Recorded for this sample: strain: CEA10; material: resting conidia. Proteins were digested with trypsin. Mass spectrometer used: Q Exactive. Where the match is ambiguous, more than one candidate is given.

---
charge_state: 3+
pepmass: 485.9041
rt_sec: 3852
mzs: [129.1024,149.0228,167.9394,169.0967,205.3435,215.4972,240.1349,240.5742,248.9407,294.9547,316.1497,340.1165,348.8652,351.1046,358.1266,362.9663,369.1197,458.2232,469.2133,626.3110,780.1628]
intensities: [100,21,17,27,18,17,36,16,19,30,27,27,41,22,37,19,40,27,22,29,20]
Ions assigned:
- y3, 316.1497
- b4, 458.2232
- b6, 626.3110
- b2-H2O, 240.1349
Hits: {"KEEAPAAEGEKPAE": "60%", "something else": "40%"}
Neutral mass: 1454.690 Da